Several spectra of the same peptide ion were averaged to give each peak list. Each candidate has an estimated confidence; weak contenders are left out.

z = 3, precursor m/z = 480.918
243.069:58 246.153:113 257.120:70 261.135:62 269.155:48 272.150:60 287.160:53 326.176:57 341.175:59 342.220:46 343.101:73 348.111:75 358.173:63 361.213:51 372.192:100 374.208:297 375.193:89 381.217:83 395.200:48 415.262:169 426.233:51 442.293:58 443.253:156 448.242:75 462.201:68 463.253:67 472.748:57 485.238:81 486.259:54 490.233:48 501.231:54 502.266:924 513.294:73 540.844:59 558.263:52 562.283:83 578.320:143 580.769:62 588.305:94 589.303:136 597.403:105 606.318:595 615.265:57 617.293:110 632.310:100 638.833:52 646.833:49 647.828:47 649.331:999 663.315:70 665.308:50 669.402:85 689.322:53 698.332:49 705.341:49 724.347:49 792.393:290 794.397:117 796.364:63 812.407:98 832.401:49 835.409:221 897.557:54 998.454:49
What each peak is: 246.153 y2 +AR, 374.208 y3 +Q, 502.266 y4 +Q, 649.331 y5 +F, 835.409 y6 +W, 443.253 b5, 606.318 b6 +Y, 792.393 b7 +W, 485.238 y4-NH3, 632.310 y5-NH3, 269.155 b3-H2O, 326.176 b4-H2O, 426.233 b5-NH3, 588.305 b6-H2O, 415.262 a5, 578.320 a6, 257.120 internal QQ, 462.201 internal WFQ
Peptide call: KGTGVYWFQQAR
ID confidence: high
PTMs: none | Elemental formula: C67H97N19O17 | Monoisotopic mass: 1439.7310 Da | Matched intensity: 59%

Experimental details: The sample originates from Zea mays. The fragmentation method was CID.